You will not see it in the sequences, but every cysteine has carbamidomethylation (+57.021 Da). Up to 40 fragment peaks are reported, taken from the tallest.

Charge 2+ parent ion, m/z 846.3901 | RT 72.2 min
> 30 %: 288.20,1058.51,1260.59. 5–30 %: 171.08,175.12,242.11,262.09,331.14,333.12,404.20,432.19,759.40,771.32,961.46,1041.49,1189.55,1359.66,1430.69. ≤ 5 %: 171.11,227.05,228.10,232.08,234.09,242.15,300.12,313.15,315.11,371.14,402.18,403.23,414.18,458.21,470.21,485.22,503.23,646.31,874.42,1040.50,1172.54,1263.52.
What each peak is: 171.11 int. AV; 175.12 y1; 232.08 int. CA; 234.09 a2; 242.15 int. AVA; 262.09 b2; 288.20 y2; 300.12 int. PSD; 315.11 b3-H2O; 331.14 int. CAV; 333.12 b3; 402.18 int. CAVA; 403.23 y3; 404.20 a4; 414.18 b4-H2O; 432.19 b4; 485.22 b5-H2O; 503.23 b5; 646.31 y5; 759.40 y6; 874.42 y7; 961.46 y8; 1040.50 y9-H2O; 1041.49 y9-NH3; 1058.51 y9; 1172.54 y10-NH3; 1189.55 y10; 1260.59 y11; 1359.66 y12; 1430.69 y13
Best match: TCAVAMPSDLNEDIR
Reliability: 99%
Elemental formula: C68H114N20O26S2
Monoisotopic mass: 1690.7655 Da
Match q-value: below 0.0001
Observed mass: 1690.766 Da

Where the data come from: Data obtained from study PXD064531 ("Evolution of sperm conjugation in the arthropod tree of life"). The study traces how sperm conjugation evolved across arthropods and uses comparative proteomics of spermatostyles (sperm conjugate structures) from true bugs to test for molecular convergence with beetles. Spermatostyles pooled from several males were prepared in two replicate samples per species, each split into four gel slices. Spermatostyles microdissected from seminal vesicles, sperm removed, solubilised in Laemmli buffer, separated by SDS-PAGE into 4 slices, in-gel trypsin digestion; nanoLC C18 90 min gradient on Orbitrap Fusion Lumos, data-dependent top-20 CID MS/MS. Recorded for this sample: organism: Cuerna striata; material: spermatostyles (pooled from several males); extract: SDS-PAGE gel slice, in-gel tryptic digest; fraction: gel slice 3. Digestion enzyme: trypsin. Measured on Orbitrap Fusion Lumos.